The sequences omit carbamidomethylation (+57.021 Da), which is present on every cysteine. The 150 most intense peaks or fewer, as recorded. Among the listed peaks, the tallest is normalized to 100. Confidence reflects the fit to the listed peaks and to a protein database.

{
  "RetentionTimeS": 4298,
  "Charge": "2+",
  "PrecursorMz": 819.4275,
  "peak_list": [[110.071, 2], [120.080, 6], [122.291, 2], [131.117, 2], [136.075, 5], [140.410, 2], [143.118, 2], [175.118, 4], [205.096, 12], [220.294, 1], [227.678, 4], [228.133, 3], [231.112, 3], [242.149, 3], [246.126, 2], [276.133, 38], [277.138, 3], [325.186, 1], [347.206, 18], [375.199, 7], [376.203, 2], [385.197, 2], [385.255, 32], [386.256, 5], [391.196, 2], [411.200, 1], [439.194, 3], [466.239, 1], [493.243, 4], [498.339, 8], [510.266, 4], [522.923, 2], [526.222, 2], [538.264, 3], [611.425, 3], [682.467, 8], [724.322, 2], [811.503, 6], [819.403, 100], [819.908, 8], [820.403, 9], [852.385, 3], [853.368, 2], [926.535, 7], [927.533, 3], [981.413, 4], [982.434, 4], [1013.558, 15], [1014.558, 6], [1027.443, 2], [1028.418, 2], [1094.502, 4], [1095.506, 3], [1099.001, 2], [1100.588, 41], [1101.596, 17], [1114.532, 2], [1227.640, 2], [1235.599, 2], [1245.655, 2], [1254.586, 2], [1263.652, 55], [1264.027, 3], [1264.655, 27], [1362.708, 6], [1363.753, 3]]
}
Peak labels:
m/z 175.118: y1
m/z 385.255: y3
m/z 498.339: y4
m/z 611.425: y5
m/z 682.467: y6
m/z 811.503: y7
m/z 926.535: y8
m/z 1013.558: y9
m/z 1100.588: y10
m/z 1263.652: y11
m/z 1362.708: y12
m/z 205.096: b2
m/z 276.133: b3
m/z 375.199: b4
m/z 538.264: b5
m/z 1027.443: b10
m/z 1245.655: y11-H2O
m/z 1235.599: b12-H2O
m/z 347.206: a4
m/z 510.266: a5
m/z 228.133: internal GAV
m/z 391.196: internal GAVY
m/z 120.080: F immonium
m/z 136.075: Y immonium
m/z 277.138: b3 13C
m/z 376.203: b4 13C
m/z 386.256: y3 13C
m/z 927.533: y8 13C
m/z 1014.558: y9 13C
m/z 1101.596: y10 13C
m/z 1264.655: y11 13C
What it could be:
1. FGAVYSSDEALIPIR, probability 99%
Modified residues: none
Calculated mass: 1636.8461 Da
Precursor mass error: -3.4 ppm
Cleavages seen: 12 of 14
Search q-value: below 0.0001
From protein: Caspase-10 (CASP10, Q92851)
Location: 361-375
Neutral mass: 1636.840 Da
Residues whose order the peaks leave open: F1-G2, P13-I14

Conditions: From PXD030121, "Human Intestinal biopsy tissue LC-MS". Species of origin: Homo sapiens. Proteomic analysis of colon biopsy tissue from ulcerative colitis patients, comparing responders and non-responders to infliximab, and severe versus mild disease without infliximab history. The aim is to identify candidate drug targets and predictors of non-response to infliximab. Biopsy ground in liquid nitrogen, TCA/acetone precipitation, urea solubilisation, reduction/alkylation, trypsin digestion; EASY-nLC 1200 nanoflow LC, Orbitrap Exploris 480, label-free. Experimental condition: material: colon biopsy tissue; clinical group: severe ulcerative colitis; treatment: none (no infliximab history). Proteins were subjected to digestion with trypsin. Which instrument and fragmentation? Orbitrap Exploris 480 and HCD.